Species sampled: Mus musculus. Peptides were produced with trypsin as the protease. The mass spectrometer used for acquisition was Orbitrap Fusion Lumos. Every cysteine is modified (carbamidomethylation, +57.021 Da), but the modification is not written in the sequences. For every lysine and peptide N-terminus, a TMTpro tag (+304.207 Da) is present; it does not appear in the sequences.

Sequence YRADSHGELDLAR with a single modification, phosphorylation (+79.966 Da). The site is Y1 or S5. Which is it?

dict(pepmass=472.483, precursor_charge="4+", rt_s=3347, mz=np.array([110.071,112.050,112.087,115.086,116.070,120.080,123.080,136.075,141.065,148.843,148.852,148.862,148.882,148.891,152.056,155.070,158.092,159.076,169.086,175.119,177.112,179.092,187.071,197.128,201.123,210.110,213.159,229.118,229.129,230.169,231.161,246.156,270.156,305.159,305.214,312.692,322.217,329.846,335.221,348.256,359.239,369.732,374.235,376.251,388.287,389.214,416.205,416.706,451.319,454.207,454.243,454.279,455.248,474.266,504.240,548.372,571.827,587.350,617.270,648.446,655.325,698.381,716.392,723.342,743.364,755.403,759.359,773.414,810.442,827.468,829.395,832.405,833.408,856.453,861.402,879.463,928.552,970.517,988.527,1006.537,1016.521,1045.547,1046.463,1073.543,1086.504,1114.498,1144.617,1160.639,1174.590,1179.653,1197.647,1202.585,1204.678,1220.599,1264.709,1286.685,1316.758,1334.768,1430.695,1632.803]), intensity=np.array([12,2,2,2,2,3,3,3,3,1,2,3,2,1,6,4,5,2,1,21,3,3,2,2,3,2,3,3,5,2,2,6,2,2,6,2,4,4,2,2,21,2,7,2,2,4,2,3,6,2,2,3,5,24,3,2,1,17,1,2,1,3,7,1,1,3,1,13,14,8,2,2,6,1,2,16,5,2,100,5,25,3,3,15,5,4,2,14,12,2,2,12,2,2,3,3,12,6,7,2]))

It is S5, and not Y1, that fits b_2++ at 312.692 and b_4 at 810.442. It sits on S5: YRADS[Phospho]HGELDLAR.

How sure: 99%
Fragment ions: 110.071 (immonium H), 112.087 (immonium R-NH3), 136.075 (immonium Y), 158.092 (y_1-NH3), 159.076 (int. AD-CO), 175.119 (y_1), 187.071 (int. AD), 201.123 (int. LD-CO), 229.118 (int. LD), 229.129 (y_2-NH3), 246.156 (y_2), 305.214 (whole tag), 312.692 (b_2++), 359.239 (y_3), 474.266 (y_4), 587.350 (y_5), 698.381 (y_6-H2O), 716.392 (y_6), 755.403 (y_7-H2O), 773.414 (y_7), 810.442 (b_4), 879.463 (b_5-H3PO4), 1016.521 (b_6-H3PO4), 1073.543 (b_7-H3PO4), 1086.504 (a_6), 1114.498 (b_6), 1202.585 (b_8-H3PO4), 1430.695 (b_10-H3PO4)